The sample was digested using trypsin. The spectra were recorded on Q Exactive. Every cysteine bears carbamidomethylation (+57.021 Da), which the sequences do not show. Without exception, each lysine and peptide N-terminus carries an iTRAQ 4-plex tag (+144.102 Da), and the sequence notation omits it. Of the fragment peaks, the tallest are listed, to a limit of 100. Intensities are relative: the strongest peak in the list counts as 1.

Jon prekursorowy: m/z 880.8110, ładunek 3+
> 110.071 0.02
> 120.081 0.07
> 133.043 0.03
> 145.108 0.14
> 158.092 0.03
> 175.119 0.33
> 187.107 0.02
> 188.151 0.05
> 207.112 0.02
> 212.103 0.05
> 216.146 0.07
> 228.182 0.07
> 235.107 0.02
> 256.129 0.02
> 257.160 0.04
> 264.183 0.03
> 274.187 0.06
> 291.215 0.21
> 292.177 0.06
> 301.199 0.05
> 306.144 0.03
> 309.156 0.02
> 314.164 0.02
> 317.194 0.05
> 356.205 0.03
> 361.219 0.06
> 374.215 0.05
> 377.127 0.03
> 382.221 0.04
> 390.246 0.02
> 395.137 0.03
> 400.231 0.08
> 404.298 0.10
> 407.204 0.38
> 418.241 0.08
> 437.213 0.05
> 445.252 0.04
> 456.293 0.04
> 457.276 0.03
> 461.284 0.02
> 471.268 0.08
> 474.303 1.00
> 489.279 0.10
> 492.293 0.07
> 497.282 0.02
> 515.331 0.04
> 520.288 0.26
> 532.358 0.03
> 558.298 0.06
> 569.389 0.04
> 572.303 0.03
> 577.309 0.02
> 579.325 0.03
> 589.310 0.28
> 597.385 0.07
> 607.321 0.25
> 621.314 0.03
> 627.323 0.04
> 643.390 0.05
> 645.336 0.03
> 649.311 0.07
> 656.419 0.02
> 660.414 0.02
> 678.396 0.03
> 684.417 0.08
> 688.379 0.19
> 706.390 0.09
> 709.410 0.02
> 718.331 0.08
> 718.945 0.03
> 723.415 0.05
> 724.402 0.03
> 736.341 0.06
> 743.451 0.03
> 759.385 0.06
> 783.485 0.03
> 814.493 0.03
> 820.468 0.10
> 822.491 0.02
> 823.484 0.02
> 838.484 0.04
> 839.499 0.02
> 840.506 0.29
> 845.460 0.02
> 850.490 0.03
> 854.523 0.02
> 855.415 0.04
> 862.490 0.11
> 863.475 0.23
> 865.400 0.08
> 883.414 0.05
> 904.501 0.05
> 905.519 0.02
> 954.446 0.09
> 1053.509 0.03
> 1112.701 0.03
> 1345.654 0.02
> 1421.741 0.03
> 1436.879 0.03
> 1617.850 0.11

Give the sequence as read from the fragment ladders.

Neutral precursor mass: 2639.411 Da, from m/z 880.8110 at charge 3+.

y series, C-terminal end first, starting from the mass of water plus a proton (19.018):
y1 291.215: +272.197 = K(+144.10)
y2 404.298: +113.083 = L/I
y3 532.358: +128.060 = Q
y4 660.414: +128.056 = Q
y6 904.501: +244.087 = a gap consistent with D + E, or M(+15.99) + P
MH+ - last y ion: 1735.92 = an unread stretch

The b series is read from the N-terminus and starts from a proton (1.007):
b1 216.146: +215.139 = A with the terminal +144.10
b2 317.194: +101.048 = T
b3 418.241: +101.047 = T
b4 489.279: +71.038 = A
b5 649.311: +160.032 = C(+57.02)
b6 736.341: +87.030 = S
b7 883.414: +147.073 = F
b8 954.446: +71.032 = A
b9 1053.509: +99.063 = V

Across the two ladders, b 1053.509 to the complement of y 904.501: 683.42 = an unread stretch

Sequence with mass gaps: ATTACSFAV{683.42}{244.087}QQLK. L = Leu or Ile.

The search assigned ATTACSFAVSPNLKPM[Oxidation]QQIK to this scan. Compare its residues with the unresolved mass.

SPNLK[iTRAQ4plex] weighs 683.409, for the gap of 683.42.
PM[Oxidation] weighs 244.088, for the gap of 244.087.
Whole peptide: calculated 2639.414 Da, measured 2639.411.

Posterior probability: 99%
Fragment ions:
ion	m/z
y1	291.22
y2	404.30
y3	532.36
y4	660.41
y6	904.50
b1	216.15
b2	317.19
b3	418.24
b4	489.28
b5	649.31
b6	736.34
b7	883.41
b8	954.45
b9	1053.51
y1-NH3	274.19
y3-NH3	515.33
y4-NH3	643.39
y5-CH4SO	743.45
y6-CH4SO	840.51
y7-CH4SO	1112.70
y10-CH4SO	1436.88
b3-H2O	400.23
b4-H2O	471.27
b6-H2O	718.33
b7-H2O	865.40
a1	188.15
a3	390.25
a4	461.28
a5	621.31
a7	855.42
int(SFA)	306.14
int(CSF-H2O)	377.13
int(CSF)	395.14
int(PNLK)	597.39
immonium F	120.08
immonium C(cam)	133.04
tag ion	145.11